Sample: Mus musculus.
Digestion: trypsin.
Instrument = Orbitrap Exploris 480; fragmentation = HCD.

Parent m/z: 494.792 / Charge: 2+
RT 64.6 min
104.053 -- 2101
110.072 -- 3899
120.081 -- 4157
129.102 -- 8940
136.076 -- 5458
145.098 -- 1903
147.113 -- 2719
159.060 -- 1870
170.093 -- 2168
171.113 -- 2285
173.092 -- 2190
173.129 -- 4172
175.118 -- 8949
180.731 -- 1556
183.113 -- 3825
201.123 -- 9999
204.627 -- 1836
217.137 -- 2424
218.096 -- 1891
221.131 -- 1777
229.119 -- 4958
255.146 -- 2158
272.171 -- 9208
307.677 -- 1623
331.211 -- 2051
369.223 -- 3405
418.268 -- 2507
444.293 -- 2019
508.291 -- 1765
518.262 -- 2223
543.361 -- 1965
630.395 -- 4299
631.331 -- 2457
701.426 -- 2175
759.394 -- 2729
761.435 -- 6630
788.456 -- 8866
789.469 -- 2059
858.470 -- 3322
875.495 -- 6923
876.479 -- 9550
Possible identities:
1. LSSASVLGVR, almost certain
Modifications: none; Intensity explained: 37%; Bond coverage: 8 of 9; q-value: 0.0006; Organism: Mus musculus; Neutral mass: 987.569 Da; Residues the ladder does not order: G8-V9
Peak identities:
ion	m/z
y1 +R	175.118
y3 +GV	331.211
y4 +L	444.293
y5 +V	543.361
y6 +S	630.395
y7 +A	701.426
y8 +S	788.456
y9 +S	875.495
b2 +LS	201.123
y9-NH3	858.470
b2-H2O	183.113
a2	173.129